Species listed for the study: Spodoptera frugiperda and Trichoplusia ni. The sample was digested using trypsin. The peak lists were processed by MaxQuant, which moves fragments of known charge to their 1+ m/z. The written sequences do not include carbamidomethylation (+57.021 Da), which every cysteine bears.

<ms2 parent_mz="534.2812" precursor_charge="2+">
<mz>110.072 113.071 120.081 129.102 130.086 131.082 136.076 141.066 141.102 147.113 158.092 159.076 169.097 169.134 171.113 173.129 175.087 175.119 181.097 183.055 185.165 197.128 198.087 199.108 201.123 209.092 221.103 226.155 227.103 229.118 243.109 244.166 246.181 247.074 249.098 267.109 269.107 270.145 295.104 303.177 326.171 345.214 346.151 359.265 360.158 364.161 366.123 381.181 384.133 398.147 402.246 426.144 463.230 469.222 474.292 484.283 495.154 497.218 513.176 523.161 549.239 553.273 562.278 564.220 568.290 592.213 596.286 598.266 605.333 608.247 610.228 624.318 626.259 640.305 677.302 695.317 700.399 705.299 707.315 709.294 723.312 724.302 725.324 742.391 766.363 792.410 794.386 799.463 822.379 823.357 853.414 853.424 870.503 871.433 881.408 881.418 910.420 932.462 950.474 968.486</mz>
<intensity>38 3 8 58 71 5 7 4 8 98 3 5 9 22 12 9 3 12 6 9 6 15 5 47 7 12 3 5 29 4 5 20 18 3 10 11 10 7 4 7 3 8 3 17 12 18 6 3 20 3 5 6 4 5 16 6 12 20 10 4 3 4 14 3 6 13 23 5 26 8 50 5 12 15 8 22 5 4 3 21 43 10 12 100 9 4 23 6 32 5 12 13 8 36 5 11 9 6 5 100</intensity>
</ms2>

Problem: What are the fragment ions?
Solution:
110.072 imm H
129.102 y1-H2O
130.086 y1-NH3
147.113 y1
169.134 a2
197.128 b2
199.108 int. PE-CO
201.123 int. DL-CO
209.092 int. PE-H2O
227.103 int. PE
229.118 int. DL
246.181 y2
247.074 int. MD
249.098 int. EH-H2O
267.109 int. EH
269.107 int. HM
326.171 b3
346.151 b6-H2O^2+
359.265 y3
360.158 int. MDL
364.161 int. PEH
384.133 int. HMD
398.147 int. EHM
463.230 b4
474.292 y4
497.218 int. HMDL
513.176 int. EHMD
605.333 y5
610.228 int. PEHMD
709.294 b6
723.312 int. PEHMDL
742.391 y6
794.386 a7
822.379 b7
853.424 y7-H2O
871.433 y7
950.474 y8-H2O
968.486 y8

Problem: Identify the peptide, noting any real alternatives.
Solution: VPEHMDLVK - 99%

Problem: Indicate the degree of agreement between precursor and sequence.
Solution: Theoretical m/z 534.2813; mass error -0.3 ppm.